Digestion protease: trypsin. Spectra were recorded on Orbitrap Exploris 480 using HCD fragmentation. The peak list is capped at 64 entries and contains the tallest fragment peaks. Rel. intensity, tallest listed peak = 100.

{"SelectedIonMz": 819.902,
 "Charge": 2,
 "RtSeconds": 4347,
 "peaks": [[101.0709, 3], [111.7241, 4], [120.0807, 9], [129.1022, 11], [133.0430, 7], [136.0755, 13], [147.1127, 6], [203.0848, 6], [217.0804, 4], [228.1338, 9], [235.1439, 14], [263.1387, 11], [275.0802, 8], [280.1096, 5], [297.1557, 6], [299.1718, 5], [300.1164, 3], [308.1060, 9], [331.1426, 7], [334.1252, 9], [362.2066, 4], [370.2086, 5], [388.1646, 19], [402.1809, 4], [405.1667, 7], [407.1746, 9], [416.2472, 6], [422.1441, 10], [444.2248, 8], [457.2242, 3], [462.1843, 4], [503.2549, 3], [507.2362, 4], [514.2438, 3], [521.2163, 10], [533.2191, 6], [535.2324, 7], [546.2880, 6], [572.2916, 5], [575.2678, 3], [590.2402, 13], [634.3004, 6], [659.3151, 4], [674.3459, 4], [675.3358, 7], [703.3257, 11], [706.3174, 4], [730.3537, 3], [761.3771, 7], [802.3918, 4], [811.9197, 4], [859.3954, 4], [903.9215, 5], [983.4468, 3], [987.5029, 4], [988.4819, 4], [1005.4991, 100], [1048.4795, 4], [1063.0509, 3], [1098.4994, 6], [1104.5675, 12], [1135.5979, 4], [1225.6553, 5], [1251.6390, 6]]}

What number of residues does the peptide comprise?
Residue count: 15.

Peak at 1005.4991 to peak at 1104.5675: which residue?
The separation is 99.0684, consistent with valine (V) at residue mass 99.0684.

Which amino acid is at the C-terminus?
It is lysine (K).

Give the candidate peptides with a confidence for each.
  INC(cam)FVPFSGAAQAEK 99%

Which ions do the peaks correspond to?
  147.1127 y1
  546.2880 y5
  674.3459 y7
  761.3771 y8
  1005.4991 y10
  503.2549 y10^2
  1104.5675 y11
  1251.6390 y12
  228.1338 b2
  388.1646 b3
  535.2324 b4
  634.3004 b5
  129.1022 y1-H2O
  988.4819 y10-NH3
  507.2362 a4
  407.1746 internal-C(cam)FV
  521.2163 internal-NC(cam)FV
  101.0709 immonium Q
  120.0807 immonium F
  133.0430 immonium C(cam)

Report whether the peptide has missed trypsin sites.
No, none.

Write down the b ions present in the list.
b2, b3, b4 and b5.

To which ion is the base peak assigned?
mz=1005.4991; ion=y10; description=the last 10 residues (PFSGAAQAEK), charge 1+

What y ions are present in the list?
y1, y5, y7, y8, y10, y11 and y12.